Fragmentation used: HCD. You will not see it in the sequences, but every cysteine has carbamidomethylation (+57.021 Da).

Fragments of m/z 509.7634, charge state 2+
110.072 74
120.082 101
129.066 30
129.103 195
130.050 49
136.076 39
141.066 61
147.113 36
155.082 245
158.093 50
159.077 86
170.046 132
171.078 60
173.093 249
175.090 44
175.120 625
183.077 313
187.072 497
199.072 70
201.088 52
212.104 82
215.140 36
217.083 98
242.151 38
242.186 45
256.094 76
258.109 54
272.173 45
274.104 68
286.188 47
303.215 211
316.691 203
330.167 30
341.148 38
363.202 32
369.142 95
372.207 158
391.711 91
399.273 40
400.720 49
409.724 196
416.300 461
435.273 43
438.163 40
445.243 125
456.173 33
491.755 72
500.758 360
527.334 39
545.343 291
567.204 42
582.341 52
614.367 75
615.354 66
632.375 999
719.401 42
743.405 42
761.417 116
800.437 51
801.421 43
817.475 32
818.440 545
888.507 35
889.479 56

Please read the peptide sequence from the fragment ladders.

The precursor appears at m/z 509.7634 with charge 2+; its neutral mass is 1017.512 Da.

y-ion ladder, read starting at the C-terminus, from H2O plus a proton (19.018):
y1 175.120: +156.102 = R
y2 303.215: +128.095 = K
y3 416.300: +113.085 = L/I
y4 545.343: +129.043 = E
y5 632.375: +87.032 = S
y6 761.417: +129.042 = E
y7 818.440: +57.023 = G
y8 889.479: +71.039 = A
Last y ion to whole peptide (MH+): 129.04 = E

b ions: N-terminus first, starting mass one proton (1.007):
b2 201.088: +200.081 = a gap that may be A + E (this step gives no order)
b3 258.109: +57.021 = G

The peptide in the match is EAGESELKR, at 1017.509 Da by calculation. The steps do not tell L from I, so the letters chosen there are not shown by the ladders.

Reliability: near certain
Fragment annotation:
  129.066 internal AG
  158.093 y1-NH3
  159.077 internal GE-CO
  173.093 a2
  175.120 y1
  183.077 b2-H2O
  187.072 internal GE
  199.072 internal ES-H2O
  201.088 b2
  217.083 internal ES
  242.186 internal LK
  256.094 internal GES-H2O
  258.109 b3
  274.104 internal GES
  286.188 y2-NH3
  303.215 y2
  316.691 y5²⁺
  330.167 internal SEL
  369.142 b4-H2O
  372.207 y6-H2O²⁺
  399.273 y3-NH3
  400.720 y7-H2O²⁺
  409.724 y7²⁺
  416.300 y3
  445.243 y8²⁺
  456.173 b5-H2O
  500.758 p-H2O²⁺
  527.334 y4-H2O
  545.343 y4
  614.367 y5-H2O
  615.354 y5-NH3
  632.375 y5
  743.405 y6-H2O
  761.417 y6
  801.421 y7-NH3
  818.440 y7
  889.479 y8